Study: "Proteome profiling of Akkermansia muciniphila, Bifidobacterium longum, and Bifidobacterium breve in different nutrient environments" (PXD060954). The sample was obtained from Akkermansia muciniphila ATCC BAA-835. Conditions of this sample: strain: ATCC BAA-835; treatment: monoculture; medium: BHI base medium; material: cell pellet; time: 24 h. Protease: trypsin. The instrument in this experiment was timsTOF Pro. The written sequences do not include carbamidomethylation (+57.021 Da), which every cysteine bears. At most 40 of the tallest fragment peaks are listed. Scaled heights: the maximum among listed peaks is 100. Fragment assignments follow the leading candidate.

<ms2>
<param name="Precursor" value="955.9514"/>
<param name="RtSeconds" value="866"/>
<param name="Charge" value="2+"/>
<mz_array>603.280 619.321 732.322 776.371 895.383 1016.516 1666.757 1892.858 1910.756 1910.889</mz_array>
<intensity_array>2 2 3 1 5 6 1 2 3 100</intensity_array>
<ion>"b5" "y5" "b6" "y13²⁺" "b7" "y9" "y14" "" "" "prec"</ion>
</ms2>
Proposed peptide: MIDKDEYPQTAAIEMR (good, 90%)
PTMs: none | Monoisotopic mass: 1909.8914 Da | Backbone bonds with an ion: 6 of 15 | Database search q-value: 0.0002 | Measured neutral mass: 1909.888 Da | Residues whose order the peaks leave open: M1-I2, K4-D5, P8-A11, A12-R16